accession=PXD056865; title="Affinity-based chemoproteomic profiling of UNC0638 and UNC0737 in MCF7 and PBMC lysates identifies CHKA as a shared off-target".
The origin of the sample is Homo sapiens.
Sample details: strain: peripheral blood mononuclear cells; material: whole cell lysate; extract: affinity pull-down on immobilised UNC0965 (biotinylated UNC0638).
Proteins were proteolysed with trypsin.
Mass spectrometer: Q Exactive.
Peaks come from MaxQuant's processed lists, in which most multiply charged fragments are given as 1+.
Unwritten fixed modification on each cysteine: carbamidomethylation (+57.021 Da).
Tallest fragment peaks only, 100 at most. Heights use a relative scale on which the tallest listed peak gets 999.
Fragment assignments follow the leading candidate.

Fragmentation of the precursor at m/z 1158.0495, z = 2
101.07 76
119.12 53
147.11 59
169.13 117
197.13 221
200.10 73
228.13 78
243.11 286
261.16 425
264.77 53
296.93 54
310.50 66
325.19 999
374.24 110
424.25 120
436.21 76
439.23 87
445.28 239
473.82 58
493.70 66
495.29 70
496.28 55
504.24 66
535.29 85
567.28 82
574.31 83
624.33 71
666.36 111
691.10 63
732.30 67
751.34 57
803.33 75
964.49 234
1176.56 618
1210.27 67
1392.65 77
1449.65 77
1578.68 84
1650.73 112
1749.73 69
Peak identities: y1 = 147.11 | y3 = 261.16 | y4 = 374.24 | y5 = 445.28 | y6 = 574.31 | y9 = 964.49 | y11 = 1176.56 | y13 = 1392.65 | y14 = 1449.65 | b2 = 243.11 | b4 = 439.23 | b5 = 567.28 | b6 = 666.36 | int(PV-CO) = 169.13 | int(PV) = 197.13 | int(VQ) = 228.13 | int(QPV) = 325.19 | int(PVQV) = 424.25 | int(PVQVA) = 495.29 | int(PVQVAE) = 624.33 | int(PDGFWE) = 732.30 | imm Q = 101.07
Proposed peptide: (+43.01)-AQPVQVAEGSEPDGFWEALGGK
Posterior probability: 0.85
Competing matches: -
Molecular formula: C102H151N27O35; Calculated mass: 2314.0866 Da; From protein: Gelsolin (GSN, P06396); Residues: 627-648; Taxon: Homo sapiens; Precursor neutral mass: 2314.084 Da; Stretches of unproven order: A1-Q2, P3-V4, A7-E8, S10-E11, P12-D13, G14-W16